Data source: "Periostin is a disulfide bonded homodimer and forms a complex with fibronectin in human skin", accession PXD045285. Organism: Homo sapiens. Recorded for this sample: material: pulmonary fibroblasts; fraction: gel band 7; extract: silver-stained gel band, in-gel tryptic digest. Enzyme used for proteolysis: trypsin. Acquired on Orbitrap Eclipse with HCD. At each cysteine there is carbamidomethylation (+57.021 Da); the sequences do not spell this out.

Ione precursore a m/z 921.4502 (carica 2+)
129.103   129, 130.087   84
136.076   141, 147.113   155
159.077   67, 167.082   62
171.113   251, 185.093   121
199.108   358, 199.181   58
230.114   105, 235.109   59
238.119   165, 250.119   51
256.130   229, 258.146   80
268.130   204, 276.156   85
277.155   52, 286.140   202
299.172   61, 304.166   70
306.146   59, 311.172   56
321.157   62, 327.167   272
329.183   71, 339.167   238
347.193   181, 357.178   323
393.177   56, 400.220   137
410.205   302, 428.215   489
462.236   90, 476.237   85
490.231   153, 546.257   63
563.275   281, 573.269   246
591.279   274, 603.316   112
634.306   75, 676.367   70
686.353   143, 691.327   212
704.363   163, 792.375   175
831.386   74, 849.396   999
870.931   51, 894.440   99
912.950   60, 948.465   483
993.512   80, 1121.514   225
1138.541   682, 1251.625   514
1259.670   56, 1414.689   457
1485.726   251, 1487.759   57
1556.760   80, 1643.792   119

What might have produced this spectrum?
1) TPSAAYLW[+3.9949]VGTGASEAEK (probable, 90%)

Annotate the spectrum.
129.10 y1-H2O
130.09 y1-NH3
136.08 immonium Y
147.11 y1
159.08 int(SA)
167.08 int(PS-H2O)
171.11 a2
185.09 int(PS)
199.11 b2
230.11 int(SAA)
235.11 int(AY)
238.12 int(PSA-H2O)
256.13 int(PSA)
258.15 a3
268.13 b3-H2O
276.16 y2
277.16 int(YL)
286.14 b3
304.17 int(LW[+3.9949])
306.15 int(AAY)
327.17 int(PSAA)
329.18 y3-H2O
339.17 b4-H2O
347.19 y3
357.18 b4
393.18 int(SAAY)
400.22 a5
410.21 b5-H2O
428.22 b5
476.24 y4
490.23 int(PSAAY)
573.27 b6-H2O
591.28 b6
603.32 int(PSAAYL)
634.31 y6
676.37 a7
686.35 b7-H2O
691.33 y7
704.36 b7
792.38 y8
831.39 y9-H2O
849.40 y9
870.93 y17++
894.44 b8
948.47 y10
993.51 b9
1121.51 y11-NH3
1138.54 y11
1251.63 y12
1414.69 y13
1485.73 y14
1556.76 y15
1643.79 y16

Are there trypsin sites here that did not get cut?
No.

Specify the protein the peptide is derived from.
Gelsolin (GSN, P06396), residues 598 to 615.